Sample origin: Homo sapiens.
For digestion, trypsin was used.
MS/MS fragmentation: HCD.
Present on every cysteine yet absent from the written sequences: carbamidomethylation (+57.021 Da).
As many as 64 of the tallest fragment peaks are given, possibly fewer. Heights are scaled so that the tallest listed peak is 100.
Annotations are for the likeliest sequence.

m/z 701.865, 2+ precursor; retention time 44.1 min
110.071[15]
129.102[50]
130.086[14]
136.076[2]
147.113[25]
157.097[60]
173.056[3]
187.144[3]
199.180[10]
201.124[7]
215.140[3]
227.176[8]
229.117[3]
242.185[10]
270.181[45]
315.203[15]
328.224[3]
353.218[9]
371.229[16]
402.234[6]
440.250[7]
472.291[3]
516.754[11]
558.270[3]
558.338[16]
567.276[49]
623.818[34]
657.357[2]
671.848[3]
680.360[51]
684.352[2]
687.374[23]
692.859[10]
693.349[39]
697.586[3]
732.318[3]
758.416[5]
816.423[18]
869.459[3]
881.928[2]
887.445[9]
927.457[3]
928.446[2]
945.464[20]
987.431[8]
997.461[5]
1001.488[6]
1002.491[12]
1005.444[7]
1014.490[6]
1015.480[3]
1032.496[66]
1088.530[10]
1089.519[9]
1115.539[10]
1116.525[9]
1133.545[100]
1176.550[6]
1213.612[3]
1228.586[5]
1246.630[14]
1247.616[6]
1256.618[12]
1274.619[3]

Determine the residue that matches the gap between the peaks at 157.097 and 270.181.
Gap: 113.084 | Match: leucine or isoleucine (L/I) | Residue mass: 113.084

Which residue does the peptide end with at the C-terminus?
Lysine, symbol K.

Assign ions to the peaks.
{"147.11": "y1", "315.20": "y3", "402.23": "y4", "558.34": "y5", "687.37": "y6", "816.42": "y7", "945.46": "y8", "1032.50": "y9", "516.75": "y9++", "1133.55": "y10", "567.28": "y10++", "1246.63": "y11", "623.82": "y11++", "157.10": "b1", "270.18": "b2", "371.23": "b3", "1001.49": "b8", "1088.53": "b9", "1256.62": "b11", "130.09": "y1-NH3", "201.12": "y2-NH3", "927.46": "y8-H2O", "928.45": "y8-NH3", "1014.49": "y9-H2O", "1115.54": "y10-H2O", "1116.53": "y10-NH3", "558.27": "y10-H2O++", "353.22": "b3-H2O", "440.25": "b4-H2O", "129.10": "a1", "242.19": "a2", "692.86": "p-H2O++", "693.35": "p-NH3++", "187.14": "internal-IT-CO", "215.14": "internal-IT"}

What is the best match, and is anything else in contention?
[+43.0058]-LITSEEERSPAK
Confidence in the match: 0.99

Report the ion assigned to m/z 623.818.
Identity of m/z 623.818: y11++ - the last 11 residues (ITSEEERSPAK), charge 2+.

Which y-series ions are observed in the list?
y1, y3, y4, y5, y6, y7, y8, y9, y10 and y11.

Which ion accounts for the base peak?
That peak, m/z 1133.545, is y10: the last 10 residues (TSEEERSPAK), charge 1+.